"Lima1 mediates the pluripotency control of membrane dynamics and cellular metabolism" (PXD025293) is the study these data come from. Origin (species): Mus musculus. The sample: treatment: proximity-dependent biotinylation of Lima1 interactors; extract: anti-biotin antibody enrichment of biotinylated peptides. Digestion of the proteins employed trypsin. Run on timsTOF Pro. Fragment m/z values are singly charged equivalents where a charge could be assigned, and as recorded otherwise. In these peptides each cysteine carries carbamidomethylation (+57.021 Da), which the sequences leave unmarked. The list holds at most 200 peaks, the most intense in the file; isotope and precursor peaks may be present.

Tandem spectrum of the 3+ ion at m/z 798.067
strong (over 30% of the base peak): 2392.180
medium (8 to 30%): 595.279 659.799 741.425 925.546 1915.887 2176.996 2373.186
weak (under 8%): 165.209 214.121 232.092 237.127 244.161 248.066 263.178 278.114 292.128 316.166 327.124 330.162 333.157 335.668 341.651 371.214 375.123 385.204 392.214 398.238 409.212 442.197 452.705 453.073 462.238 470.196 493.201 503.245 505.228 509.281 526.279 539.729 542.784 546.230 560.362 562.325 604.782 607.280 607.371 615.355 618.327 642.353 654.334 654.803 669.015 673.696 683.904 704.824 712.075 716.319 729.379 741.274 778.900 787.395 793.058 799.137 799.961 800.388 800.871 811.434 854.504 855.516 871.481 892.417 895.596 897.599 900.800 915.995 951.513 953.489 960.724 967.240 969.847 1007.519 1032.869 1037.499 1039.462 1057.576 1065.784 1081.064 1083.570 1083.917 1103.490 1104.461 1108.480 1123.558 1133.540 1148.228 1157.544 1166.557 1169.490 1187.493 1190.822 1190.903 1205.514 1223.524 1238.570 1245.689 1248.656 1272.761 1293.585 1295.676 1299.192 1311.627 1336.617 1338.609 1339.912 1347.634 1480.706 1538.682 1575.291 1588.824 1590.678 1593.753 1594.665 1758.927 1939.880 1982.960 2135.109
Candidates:
1. EEDLFHSYTTIMALVHLGTSK: 99%
Chemical formula: C107H166N26O34S; Bond coverage: 12 of 20; Protein: F-box only protein 22 (Fbxo22, Q78JE5); Position in protein: 382-402; Protein's organism: Mus musculus; Precursor neutral mass: 2391.179 Da; Order taken from the database: E1-D3, S7-T10, H16-L17, G18-S20
Fragment assignments: {"2392.180": "parent", "741.425": "y7", "925.546": "y9", "659.799": "b11-H2O++", "642.353": "y6", "673.696": "y18+++", "1123.558": "b20++", "392.214": "y4", "953.489": "y17++", "811.434": "y15++", "1538.682": "b13", "1758.927": "y16", "1982.960": "b17-H2O", "1205.514": "b10-H2O", "1104.461": "b9-H2O", "1223.524": "b10", "854.504": "y8", "371.214": "y7++", "1336.617": "b11"}